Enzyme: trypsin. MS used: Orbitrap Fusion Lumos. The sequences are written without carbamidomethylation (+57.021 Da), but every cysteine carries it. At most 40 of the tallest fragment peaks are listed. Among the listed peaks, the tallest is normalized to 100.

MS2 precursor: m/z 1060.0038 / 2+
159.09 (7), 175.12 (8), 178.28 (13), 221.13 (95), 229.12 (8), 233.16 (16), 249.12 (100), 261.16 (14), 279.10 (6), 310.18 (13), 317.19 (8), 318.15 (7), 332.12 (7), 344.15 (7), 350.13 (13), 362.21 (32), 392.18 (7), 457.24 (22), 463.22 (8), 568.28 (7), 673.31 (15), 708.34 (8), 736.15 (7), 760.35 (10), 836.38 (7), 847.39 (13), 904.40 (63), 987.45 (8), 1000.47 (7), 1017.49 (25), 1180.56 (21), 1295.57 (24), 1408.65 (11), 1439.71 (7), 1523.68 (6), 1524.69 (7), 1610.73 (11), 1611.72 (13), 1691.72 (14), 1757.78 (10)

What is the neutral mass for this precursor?
Mass (neutral) 2117.993 Da, computed as (m/z − 1.00728) × 2.

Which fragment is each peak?
221.13 a2; 229.12 int. DI; 233.16 int. FI-CO; 249.12 b2; 261.16 int. FI; 279.10 int. DY; 310.18 y2; 332.12 int. FSD-H2O; 350.13 int. FSD; 362.21 b3; 392.18 int. IDY; 457.24 y3; 463.22 int. IFSD; 568.28 y4-H2O; 673.31 y5; 760.35 y6; 847.39 y7; 904.40 y8; 1000.47 y9-NH3; 1017.49 y9; 1180.56 y10; 1295.57 y11; 1408.65 y12; 1523.68 y13; 1524.69 y13 isotope; 1610.73 y14; 1757.78 y15

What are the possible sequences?
- TFIFSDIDYIGSSSEFYK, probability 0.99

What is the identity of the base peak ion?
That peak, m/z 249.12, is b2: the first 2 residues (TF), charge 1+.

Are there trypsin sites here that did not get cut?
No site was missed.

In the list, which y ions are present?
y2, y3, y5, y6, y7, y8, y9, y10, y11, y12, y13, y14 and y15.

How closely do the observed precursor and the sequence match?
m/z (calc) = 1059.9990; error = +4.6 ppm.